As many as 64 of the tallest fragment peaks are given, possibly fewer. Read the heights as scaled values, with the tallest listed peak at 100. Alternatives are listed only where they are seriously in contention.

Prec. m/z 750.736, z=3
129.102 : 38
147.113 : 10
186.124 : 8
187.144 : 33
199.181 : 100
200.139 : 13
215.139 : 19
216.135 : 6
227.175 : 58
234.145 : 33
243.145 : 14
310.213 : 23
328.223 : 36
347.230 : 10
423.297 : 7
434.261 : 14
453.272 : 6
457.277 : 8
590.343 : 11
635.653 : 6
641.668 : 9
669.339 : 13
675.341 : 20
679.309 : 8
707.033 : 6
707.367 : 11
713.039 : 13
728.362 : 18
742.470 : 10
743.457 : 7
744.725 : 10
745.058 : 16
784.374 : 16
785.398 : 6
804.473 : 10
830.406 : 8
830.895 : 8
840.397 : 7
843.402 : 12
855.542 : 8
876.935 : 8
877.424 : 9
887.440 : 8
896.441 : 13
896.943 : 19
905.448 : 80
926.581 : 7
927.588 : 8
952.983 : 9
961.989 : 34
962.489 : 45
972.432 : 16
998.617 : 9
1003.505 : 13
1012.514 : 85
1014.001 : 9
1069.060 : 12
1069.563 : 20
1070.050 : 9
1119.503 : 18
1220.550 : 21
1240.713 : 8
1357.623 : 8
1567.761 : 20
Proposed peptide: ILTLGGKPLHTFEDYMSISK, probability 99%
Modified residues: none
Molecular formula: C103H164N24O30S
Intensity explained: 80%
From protein: Ferritin Dps family protein (Celly_2509, F0RI45)
Protein positions: 71-90
Order taken from the database: G6-K7, P8-L9, E13-D14, Y15-M16
Explained peaks:
m/z 129.102: y(1)-H2O
m/z 147.113: y(1)
m/z 186.124: int. GK
m/z 187.144: int. LT-CO
m/z 199.181: a(2)
m/z 215.139: int. LT
m/z 216.135: y(2)-H2O
m/z 227.175: b(2)
m/z 234.145: y(2)
m/z 243.145: int. GGK
m/z 310.213: b(3)-H2O
m/z 328.223: b(3)
m/z 347.230: y(3)
m/z 423.297: b(4)-H2O
m/z 434.261: y(4)
m/z 675.341: y(18)(3+)
m/z 679.309: y(11)(2+)
m/z 713.039: y(19)(3+)
m/z 728.362: y(6)
m/z 744.725: parent-H2O(3+)
m/z 745.058: parent-NH3(3+)
m/z 784.374: y(13)(2+)
m/z 876.935: y(15)(2+)
m/z 896.441: y(16)-H2O(2+)
m/z 896.943: y(16)-H2O(2+) M+1
m/z 905.448: y(16)(2+)
m/z 952.983: y(17)-H2O(2+)
m/z 961.989: y(17)(2+)
m/z 962.489: y(17)(2+) M+1
m/z 972.432: y(8)
m/z 1003.505: y(18)-H2O(2+)
m/z 1012.514: y(18)(2+)
m/z 1069.060: y(19)(2+)
m/z 1069.563: y(19)(2+) M+1
m/z 1119.503: y(9)
m/z 1220.550: y(10)
m/z 1357.623: y(11)
m/z 1567.761: y(13)

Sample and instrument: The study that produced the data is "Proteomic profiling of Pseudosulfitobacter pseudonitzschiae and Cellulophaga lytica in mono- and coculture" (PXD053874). The study covers Cellulophaga lytica and Pseudosulfitobacter pseudonitzschiae. The sample: material: cells from agar colonies; medium: RMAR agar (1.2% agar). The enzyme used for digestion was trypsin. Which instrument and fragmentation? Orbitrap Exploris 480 and HCD.